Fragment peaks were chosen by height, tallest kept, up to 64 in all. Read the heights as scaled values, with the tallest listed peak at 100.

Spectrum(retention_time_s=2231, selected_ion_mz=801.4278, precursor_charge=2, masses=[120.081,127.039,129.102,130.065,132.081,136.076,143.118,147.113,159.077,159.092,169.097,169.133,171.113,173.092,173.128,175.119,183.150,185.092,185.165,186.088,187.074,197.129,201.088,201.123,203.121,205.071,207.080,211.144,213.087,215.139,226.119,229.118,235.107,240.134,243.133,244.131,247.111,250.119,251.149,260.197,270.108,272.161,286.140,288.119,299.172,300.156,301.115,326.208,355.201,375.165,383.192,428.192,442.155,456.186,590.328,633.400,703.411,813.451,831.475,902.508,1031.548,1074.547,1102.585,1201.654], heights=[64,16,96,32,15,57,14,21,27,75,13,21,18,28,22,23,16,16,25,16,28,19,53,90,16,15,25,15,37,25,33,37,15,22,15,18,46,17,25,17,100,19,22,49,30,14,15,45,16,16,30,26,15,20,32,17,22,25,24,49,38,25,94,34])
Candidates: {"AESLVAEAQLSNITR": "99%"}
Calculated monoisotopic mass: 1600.8420 Da | Bond coverage: 10 of 14 | Cleavage: one end was not made by the enzyme | Stretches of unproven order: A1-E2, S11-T14
Explained peaks:
- 175.12: y1
- 590.33: y5
- 703.41: y6
- 831.48: y7
- 902.51: y8
- 1031.55: y9
- 1102.59: y10
- 1201.65: y11
- 201.09: b2
- 288.12: b3
- 270.11: b3-H2O
- 383.19: b4-H2O
- 173.09: a2
- 300.16: internal-VAE

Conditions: Proteolysis: trypsin. Instrument | Q Exactive.